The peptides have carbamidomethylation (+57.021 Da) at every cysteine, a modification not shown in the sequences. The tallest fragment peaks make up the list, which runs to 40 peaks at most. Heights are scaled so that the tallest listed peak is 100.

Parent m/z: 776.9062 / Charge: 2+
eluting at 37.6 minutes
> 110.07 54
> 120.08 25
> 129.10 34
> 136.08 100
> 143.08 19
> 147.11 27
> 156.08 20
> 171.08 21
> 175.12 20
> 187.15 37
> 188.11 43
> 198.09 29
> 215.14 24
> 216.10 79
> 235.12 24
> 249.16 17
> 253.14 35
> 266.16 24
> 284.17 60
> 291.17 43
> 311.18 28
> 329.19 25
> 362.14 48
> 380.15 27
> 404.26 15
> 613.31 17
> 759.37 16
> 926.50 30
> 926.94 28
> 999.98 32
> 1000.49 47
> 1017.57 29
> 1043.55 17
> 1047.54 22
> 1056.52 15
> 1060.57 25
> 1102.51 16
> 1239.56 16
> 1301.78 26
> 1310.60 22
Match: DTYIENEK(carb)LISGK [40%]
Neutral mass: 1551.798 Da
Assigned peaks: 147.11 -> y1, 291.17 -> y3, 404.26 -> y4, 1060.57 -> y9, 380.15 -> b3, 129.10 -> y1-H2O, 1043.55 -> y9-NH3, 362.14 -> b3-H2O, 136.08 -> Y immonium

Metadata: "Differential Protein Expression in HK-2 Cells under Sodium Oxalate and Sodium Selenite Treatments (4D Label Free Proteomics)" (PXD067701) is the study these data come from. The material is from Homo sapiens. The sample: strain: HK-2; material: cells. Protease: trypsin. Acquisition: HCD on Q Exactive.